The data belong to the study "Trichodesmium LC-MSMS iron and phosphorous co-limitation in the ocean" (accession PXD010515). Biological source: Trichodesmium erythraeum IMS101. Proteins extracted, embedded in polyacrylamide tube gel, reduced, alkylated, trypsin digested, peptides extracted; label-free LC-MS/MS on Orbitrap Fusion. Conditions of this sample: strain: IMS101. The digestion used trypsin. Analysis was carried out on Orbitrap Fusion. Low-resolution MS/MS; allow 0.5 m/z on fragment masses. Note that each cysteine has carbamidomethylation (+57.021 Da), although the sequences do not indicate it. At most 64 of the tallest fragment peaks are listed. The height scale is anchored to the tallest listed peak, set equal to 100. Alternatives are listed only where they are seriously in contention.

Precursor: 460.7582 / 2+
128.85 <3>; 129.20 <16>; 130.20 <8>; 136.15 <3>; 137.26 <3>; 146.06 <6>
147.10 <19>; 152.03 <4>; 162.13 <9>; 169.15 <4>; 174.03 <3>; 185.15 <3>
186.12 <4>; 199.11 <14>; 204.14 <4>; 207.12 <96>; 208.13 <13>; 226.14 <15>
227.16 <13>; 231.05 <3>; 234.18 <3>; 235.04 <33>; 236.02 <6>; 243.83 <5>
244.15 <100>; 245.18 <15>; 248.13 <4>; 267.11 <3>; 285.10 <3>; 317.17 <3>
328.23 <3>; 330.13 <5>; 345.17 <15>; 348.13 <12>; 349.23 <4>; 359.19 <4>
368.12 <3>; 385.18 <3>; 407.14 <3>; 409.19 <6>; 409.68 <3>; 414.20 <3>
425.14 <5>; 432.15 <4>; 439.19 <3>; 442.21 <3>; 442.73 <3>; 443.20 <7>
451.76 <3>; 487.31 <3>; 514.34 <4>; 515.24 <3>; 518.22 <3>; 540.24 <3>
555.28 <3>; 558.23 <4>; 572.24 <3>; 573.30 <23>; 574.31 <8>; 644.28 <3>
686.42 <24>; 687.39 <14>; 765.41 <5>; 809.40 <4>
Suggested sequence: SFLITDPK
Match probability: 99%
Elemental formula: C43H69N9O13 | Calculated mass: 919.5015 Da | Precursor error: +0.4 ppm | Share of listed intensity explained: 58% | Bonds covered: 5 of 7 | From protein: ATP-grasp domain-containing protein (Tery_2975, Q110E1) | Location: 191-198
Peak assignments:
mz,ion
147.10,y1
207.12,a2
226.14,y2-H2O
235.04,b2
244.15,y2
330.13,b3-H2O
348.13,b3
359.19,y3
442.21,y4-H2O
555.28,y5-H2O
573.30,y5
574.31,y5 isotope
686.42,y6
687.39,y6 isotope